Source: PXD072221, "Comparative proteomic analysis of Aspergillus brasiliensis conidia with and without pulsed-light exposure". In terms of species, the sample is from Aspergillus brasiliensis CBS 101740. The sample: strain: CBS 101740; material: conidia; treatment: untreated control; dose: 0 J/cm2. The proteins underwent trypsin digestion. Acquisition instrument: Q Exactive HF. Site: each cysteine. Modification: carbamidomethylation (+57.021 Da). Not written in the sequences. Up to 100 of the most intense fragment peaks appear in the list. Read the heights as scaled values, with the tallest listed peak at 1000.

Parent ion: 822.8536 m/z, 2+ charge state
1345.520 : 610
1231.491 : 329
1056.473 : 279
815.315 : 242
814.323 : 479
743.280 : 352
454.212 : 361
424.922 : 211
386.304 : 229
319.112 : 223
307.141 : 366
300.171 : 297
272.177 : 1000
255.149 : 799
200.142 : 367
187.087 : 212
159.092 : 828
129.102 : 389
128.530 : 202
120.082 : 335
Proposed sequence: WLNGSCLACEFCK, high
Modified residues: only the fixed ones; Molecular formula: C70H105N19O21S3; Calculated monoisotopic mass: 1643.6895 Da; Mass error: +1.9 ppm; Cleavages seen: 6 of 12
Fragment ions: a2 at 272.177, W immonium at 159.092, y11 at 1345.520, y6 at 814.323, y1-H2O at 129.102, y2 at 307.141, y3 at 454.212, y5 at 743.280, F immonium at 120.082, y10 at 1231.491, b2 at 300.171